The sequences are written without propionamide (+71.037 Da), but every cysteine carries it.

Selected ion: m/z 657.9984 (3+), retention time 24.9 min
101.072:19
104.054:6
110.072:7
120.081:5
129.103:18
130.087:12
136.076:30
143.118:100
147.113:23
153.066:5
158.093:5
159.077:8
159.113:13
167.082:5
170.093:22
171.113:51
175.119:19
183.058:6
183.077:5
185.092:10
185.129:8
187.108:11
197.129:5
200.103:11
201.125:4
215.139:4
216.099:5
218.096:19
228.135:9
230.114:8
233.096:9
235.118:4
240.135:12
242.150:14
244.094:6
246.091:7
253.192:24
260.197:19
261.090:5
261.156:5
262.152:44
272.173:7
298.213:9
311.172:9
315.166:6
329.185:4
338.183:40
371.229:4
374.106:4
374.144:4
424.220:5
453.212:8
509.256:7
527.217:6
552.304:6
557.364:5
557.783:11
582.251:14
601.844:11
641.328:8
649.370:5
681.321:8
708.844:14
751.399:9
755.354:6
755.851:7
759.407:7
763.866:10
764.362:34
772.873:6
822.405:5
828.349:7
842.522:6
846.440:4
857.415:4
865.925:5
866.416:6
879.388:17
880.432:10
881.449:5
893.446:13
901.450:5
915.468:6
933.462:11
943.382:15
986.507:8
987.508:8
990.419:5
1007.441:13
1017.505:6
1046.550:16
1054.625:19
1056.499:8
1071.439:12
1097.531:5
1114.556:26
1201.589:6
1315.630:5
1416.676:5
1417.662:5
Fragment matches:
- 147.113: y1
- 260.197: y2
- 552.304: y4
- 751.399: y6
- 1017.505: y8
- 509.256: y8++
- 1114.556: y9
- 557.783: y9++
- 1201.589: y10
- 1315.630: y11
- 1416.676: y12
- 708.844: y12++
- 772.873: y13++
- 822.405: y14++
- 865.925: y15++
- 901.450: y16++
- 171.113: b2
- 242.150: b3
- 329.185: b4
- 129.103: y1-H2O
- 130.087: y1-NH3
- 371.229: y3-H2O
- 1097.531: y9-NH3
- 763.866: y13-H2O++
- 764.362: y13-NH3++
- 857.415: y15-NH3++
- 311.172: b4-H2O
- 143.118: a2
- 315.166: internal SVQ
- 101.072: imm(Q)
- 110.072: imm(H)
- 136.076: imm(Y)
Sequences that fit: {"GIASVQTNSPHEAQYEIK": 0.50, "GIASVQTNSPHEAQYELK": 0.50}
The sequence fits with Ile and with Leu.
Neutral mass: 1970.973 Da

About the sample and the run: Protease used: trypsin. Run on Q Exactive.